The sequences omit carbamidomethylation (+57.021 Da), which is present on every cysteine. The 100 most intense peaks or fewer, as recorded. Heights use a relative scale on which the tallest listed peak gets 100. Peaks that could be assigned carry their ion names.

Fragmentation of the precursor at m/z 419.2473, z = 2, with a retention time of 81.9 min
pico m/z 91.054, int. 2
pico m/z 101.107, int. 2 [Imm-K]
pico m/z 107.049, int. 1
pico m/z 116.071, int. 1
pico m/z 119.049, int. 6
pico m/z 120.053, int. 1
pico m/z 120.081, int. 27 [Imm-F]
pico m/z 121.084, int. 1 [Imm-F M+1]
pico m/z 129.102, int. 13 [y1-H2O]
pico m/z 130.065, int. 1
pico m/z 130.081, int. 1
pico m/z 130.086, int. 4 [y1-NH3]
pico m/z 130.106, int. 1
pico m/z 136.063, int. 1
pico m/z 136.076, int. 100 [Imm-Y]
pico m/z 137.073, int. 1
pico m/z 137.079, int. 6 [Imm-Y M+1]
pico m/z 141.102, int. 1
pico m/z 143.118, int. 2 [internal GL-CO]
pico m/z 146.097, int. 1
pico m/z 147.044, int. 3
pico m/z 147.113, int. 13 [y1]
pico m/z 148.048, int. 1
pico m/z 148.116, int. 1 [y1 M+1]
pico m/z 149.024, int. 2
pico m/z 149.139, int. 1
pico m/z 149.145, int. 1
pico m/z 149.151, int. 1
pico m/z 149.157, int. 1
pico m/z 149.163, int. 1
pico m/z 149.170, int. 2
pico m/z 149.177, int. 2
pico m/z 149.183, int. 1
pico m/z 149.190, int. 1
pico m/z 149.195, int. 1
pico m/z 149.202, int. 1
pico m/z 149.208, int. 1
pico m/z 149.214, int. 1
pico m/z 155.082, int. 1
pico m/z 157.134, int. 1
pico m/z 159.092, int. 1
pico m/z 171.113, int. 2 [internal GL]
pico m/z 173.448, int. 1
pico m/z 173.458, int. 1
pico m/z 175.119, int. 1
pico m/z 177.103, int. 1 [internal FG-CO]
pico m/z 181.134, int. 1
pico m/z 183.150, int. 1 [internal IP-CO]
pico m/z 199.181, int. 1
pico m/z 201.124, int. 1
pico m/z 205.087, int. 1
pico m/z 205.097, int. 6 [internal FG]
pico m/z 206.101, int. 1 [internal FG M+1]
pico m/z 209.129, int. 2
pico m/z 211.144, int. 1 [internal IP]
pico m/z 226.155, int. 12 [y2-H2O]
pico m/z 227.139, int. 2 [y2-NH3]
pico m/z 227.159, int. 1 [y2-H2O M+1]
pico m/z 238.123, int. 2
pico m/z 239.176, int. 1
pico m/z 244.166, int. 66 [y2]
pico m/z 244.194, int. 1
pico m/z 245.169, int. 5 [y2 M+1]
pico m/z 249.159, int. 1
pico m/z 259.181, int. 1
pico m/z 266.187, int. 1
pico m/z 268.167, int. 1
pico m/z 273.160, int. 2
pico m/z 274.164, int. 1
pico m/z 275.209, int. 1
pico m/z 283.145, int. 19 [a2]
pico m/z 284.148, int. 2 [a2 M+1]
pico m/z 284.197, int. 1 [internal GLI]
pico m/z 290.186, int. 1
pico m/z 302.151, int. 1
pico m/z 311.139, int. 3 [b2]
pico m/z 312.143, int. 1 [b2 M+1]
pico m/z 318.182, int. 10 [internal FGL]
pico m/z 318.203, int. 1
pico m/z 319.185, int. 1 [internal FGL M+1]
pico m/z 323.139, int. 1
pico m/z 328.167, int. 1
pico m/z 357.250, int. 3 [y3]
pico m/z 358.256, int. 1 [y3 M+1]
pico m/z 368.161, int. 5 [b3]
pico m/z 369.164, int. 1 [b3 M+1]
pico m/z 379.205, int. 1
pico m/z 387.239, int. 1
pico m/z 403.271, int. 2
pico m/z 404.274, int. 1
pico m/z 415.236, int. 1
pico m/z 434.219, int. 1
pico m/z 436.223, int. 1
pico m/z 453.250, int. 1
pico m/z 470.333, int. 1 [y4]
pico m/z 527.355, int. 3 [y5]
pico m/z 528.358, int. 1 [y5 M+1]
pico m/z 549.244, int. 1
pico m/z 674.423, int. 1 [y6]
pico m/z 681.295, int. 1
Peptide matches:
* YFGLIPK (99%)
PTMs: none; Molecular formula: C43H64N8O9; Monoisotopic mass: 836.4796 Da; Intensity explained: 86%; Cleavages seen: 6 of 6; Protein's organism: Fusobacterium nucleatum; Neutral mass: 836.480 Da; Order taken from the database: none

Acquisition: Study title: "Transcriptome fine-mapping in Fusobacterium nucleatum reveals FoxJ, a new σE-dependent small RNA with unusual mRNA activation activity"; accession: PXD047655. This one is from Fusobacterium nucleatum subsp. nucleatum ATCC 23726. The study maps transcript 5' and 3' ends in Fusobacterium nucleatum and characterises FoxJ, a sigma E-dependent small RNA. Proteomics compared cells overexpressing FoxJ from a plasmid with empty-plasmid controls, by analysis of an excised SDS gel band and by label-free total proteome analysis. Sample conditions: strain: ATCC 23726; material: cells; genome: NZ_CP028109.1. The peptides come from proteins digested with trypsin. Mass spectrometer Orbitrap Fusion, fragmentation HCD.